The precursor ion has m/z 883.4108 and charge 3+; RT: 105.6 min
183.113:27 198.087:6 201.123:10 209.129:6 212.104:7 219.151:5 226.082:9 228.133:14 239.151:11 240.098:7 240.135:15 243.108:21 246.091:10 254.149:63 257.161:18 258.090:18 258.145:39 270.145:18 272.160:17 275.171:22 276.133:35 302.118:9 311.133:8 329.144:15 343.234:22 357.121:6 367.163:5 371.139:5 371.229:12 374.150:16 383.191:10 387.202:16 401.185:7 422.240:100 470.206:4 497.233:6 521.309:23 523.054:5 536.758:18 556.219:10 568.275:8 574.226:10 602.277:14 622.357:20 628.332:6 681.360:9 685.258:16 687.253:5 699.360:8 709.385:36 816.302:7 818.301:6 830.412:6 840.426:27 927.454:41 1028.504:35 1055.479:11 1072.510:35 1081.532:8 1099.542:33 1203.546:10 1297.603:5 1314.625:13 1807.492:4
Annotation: 275.17: y2 | 422.24: y3 | 521.31: y4 | 622.36: y5 | 709.39: y6 | 840.43: y7 | 927.45: y8 | 1028.50: y9 | 1099.54: y10 | 1314.63: y13 | 201.12: b2 | 272.16: b3 | 371.23: b4 | 628.33: b6 | 699.36: b7 | 830.41: b8 | 1072.51: b10 | 1203.55: b11 | 257.16: y2-H2O | 258.15: y2-NH3 | 1081.53: y10-H2O | 1297.60: y13-NH3 | 183.11: b2-H2O | 254.15: b3-H2O | 681.36: b7-H2O | 1055.48: b10-NH3 | 343.23: a4 | 228.13: int. VQ | 243.11: int. NQ | 246.09: int. MN | 276.13: int. FQ | 311.13: int. QEA-H2O | 329.14: int. QEA | 374.15: int. MNQ
Likeliest peptide: LSAVQEAMNQMMGSAATSMSTVFQK
Certainty: 99%
Modifications: none
Chemical formula: C109H182N30O38S4
Mass error: -0.3 ppm
Matched intensity: 74%
Bond coverage: 18 of 24
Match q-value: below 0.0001
From protein: Flagellar motor switch protein FliN (fliN, A0A0B6AZF4)
Protein positions: 139-163

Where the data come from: This sample is of Priestia megaterium NBRC 15308 = ATCC 14581 origin. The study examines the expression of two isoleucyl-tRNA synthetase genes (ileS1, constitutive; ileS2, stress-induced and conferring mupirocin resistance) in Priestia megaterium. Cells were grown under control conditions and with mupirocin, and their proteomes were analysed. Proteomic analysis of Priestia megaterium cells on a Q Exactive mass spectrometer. Conditions of this sample: strain: NBRC 15308 (ATCC 14581). The protein sample was treated with trypsin for digestion. Measurements were performed with Q Exactive as the instrument.